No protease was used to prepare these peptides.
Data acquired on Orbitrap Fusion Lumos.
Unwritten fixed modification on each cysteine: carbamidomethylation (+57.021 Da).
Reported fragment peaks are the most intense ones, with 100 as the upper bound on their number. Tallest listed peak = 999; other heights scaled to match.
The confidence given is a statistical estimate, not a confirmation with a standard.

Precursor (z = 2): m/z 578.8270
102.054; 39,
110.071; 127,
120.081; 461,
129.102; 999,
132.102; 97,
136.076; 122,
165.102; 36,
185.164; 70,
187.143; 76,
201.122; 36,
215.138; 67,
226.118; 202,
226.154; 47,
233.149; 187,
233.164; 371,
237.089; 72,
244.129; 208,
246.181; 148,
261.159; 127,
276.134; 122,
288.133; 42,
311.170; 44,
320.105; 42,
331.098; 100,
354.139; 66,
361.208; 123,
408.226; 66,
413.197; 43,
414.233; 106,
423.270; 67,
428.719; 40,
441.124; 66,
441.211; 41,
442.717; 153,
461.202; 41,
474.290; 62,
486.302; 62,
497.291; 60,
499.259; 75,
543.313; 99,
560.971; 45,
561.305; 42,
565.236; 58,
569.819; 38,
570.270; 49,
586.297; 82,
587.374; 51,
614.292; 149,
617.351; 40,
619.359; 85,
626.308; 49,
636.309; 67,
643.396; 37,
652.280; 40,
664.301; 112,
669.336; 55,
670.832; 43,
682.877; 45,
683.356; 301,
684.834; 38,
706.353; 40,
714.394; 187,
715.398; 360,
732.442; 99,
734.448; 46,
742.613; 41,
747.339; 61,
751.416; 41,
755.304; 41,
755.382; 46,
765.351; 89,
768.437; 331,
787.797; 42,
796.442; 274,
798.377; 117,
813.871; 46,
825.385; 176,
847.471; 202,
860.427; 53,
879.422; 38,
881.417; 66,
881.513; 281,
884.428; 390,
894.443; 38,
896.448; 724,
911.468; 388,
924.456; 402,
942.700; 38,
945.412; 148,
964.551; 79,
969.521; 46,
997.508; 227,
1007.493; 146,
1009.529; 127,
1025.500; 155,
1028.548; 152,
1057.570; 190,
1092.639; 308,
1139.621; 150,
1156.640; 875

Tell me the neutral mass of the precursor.
Subtract 1.00728 from the m/z and multiply the result by 2: 1155.639 Da.

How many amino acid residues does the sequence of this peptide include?
It has 9 residues.

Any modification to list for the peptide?
Yes, the following: oxidation on M2.

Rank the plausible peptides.
- KM(+15.99)FFLIDKV: almost certain, 99%

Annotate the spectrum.
ion	m/z
imm F	120.081
y2+	246.181
b2+	276.134
y3+	361.208
y4+	474.290
parent-H2O++	569.819
b4+	570.270
y5+	587.374
b5-CH4SO+	619.359
b5+	683.356
b6-CH4SO+	732.442
y6+	734.448
b6+	796.442
b7-CH4SO+	847.471
y7+	881.513
b7-NH3+	894.443
b7+	911.468
y8-CH4SO+	964.551
y8+	1028.548
parent+	1156.640
Probably co-isolated: FLSEHPNVTL (2+, m/z 578.80): y1+ 132.102, y2+ 233.149, b2+ 261.159, y5+ 543.313, b5+ 614.292, b7+ 825.385, y8+ 896.448, b8+ 924.456, y9+ 1009.529, b9+ 1025.500